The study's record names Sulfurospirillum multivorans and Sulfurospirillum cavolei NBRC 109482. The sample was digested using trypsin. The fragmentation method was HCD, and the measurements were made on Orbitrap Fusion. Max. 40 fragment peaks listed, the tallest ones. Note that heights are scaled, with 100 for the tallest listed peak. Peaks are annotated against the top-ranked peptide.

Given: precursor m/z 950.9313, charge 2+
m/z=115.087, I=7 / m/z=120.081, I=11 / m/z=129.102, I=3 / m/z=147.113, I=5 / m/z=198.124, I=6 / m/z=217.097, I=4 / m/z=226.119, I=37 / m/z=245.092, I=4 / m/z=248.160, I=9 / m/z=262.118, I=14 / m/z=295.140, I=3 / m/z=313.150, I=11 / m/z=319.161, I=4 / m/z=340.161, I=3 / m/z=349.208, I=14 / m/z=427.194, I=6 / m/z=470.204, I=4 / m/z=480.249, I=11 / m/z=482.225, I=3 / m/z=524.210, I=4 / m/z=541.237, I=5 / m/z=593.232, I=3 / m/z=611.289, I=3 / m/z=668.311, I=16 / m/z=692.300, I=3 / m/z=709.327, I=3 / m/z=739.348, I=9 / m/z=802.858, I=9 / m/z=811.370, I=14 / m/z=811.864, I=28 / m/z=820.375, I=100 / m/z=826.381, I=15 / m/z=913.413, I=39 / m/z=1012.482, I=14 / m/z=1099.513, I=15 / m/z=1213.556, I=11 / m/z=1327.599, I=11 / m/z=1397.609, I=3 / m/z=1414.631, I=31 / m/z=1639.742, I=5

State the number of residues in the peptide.
Number of residues: 18.

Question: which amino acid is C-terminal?
It is lysine (K).

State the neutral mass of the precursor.
1899.848 Da, calculated as (m/z − 1.00728) × 2.

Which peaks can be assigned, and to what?
147.11 y1 +K
248.16 y2 +T
349.21 y3 +T
480.25 y4 +M
611.29 y5 +M
668.31 y6 +G
739.35 y7 +A
826.38 y8 +S
913.41 y9 +S
1012.48 y10 +V
1099.51 y11 +S
1213.56 y12 +N
1327.60 y13 +N
1414.63 y14 +S
1639.74 y16 +PQ
820.38 y16++
262.12 b2 +FN
129.10 y1-H2O
1397.61 y14-NH3
811.37 y16-H2O++
811.86 y16-NH3++
245.09 b2-NH3
470.20 b4-NH3
198.12 internal PQ-CO
226.12 internal PQ
295.14 internal PQS-H2O
313.15 internal PQS
340.16 internal NPQ
427.19 internal NPQS
541.24 internal PQSNN
120.08 immonium F

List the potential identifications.
- FNPQSNNSVSSAGMMTTK	0.99

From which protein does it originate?
3-amino-5-hydroxybenzoic acid synthase family protein (SMUL_1930, A0AA86E021, Sulfurospirillum multivorans), residues 180 to 197.

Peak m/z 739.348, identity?
m/z 739.348 = y7; the last 7 residues (AGMMTTK), charge 1+.